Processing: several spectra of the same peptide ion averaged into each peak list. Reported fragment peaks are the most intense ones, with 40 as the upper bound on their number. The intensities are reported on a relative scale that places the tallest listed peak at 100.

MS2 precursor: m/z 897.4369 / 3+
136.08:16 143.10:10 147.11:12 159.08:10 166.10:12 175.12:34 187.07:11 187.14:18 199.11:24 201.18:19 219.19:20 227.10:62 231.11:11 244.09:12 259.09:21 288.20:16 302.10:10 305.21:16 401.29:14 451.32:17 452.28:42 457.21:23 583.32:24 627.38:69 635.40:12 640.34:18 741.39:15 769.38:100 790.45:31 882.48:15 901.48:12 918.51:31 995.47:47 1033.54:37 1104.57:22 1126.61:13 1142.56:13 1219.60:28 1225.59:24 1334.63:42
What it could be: {"[+304.2054]-FMGEPEFTIDN[+0.9840]ADQYPEILR": "confident"}
Calculated mass: 2689.2888 Da | Intensity explained: 79% | Protein match: Glycine--tRNA ligase beta subunit (glyS, P00961) | Protein positions: 191-210 | Organism: Escherichia coli | Stretches of unproven order: P5-E6, T8-I9, P16-E17
Peak identities:
175.12,y1
288.20,y2
401.29,y3
627.38,y5
790.45,y6
918.51,y7
1033.54,y8
1104.57,y9
1219.60,y10
1334.63,y11
452.28,b1
583.32,b2
640.34,b3
769.38,b4
995.47,b6
1142.56,b7
901.48,y7-NH3
1225.59,b8-H2O
741.39,a4
159.08,internal GE-CO
187.07,internal GE
199.11,internal EP-CO
227.10,internal EP
244.09,internal DQ
302.10,internal DN[+0.9840]A
136.08,imm. Y
305.21,cleaved tag

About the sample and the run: Sample origin: Escherichia coli. Peptide fragmentation: HCD.